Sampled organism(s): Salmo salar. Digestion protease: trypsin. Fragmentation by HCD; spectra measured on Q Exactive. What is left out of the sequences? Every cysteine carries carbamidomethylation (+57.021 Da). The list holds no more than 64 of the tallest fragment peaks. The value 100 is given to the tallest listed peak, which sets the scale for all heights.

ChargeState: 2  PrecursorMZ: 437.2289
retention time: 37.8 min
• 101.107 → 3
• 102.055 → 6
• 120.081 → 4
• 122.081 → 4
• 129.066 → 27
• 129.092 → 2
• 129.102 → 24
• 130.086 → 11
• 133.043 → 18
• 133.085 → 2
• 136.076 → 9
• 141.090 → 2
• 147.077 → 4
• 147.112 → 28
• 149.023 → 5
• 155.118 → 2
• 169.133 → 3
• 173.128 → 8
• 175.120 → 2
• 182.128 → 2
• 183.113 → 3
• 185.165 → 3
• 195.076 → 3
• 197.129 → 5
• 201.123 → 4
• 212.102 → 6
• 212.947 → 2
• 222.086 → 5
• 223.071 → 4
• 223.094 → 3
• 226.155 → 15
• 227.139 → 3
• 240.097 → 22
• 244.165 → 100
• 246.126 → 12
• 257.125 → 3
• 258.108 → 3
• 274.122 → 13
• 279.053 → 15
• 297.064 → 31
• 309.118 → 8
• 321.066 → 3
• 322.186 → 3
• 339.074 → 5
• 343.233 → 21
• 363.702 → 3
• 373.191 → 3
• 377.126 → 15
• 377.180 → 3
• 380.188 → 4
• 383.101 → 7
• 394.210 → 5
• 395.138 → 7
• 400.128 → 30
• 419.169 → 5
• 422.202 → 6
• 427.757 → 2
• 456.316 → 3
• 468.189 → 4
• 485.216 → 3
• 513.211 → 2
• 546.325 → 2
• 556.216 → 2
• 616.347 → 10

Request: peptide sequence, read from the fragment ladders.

From precursor m/z 437.2289 and charge 2+, the neutral mass comes to 872.443 Da.

Stepping through the y ions from the C-terminus, beginning from water plus a proton (19.018):
y1 147.112: +128.094 = K
y2 244.165: +97.053 = P
y3 343.233: +99.068 = V
y4 456.316: +113.083 = L/I
y5 616.347: +160.031 = C(+57.02)
Step from the last y ion to MH+: 257.10 = a gap that fits A + W, or E + Q (order open)

Putting the steps together: <257.10>CLVPK. This is not a full sequence. Each L may be isoleucine.

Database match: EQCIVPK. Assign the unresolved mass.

257.10 Da is EQ, whose residues add up to 257.101.
The peptide's calculated mass is 872.443 Da.

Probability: 0.99
Labelled peaks: y1 at 147.112, y2 at 244.165, y3 at 343.233, y4 at 456.316, y5 at 616.347, b2 at 258.108, y1-H2O at 129.102, y1-NH3 at 130.086, y2-H2O at 226.155, y2-NH3 at 227.139, b2-H2O at 240.097, b3-H2O at 400.128, b4-H2O at 513.211, a1 at 102.055, internal VP-CO at 169.133, internal VP at 197.129, internal CI-CO at 246.126, internal CI at 274.122, internal CIV at 373.191, imm K at 101.107, imm C(cam) at 133.043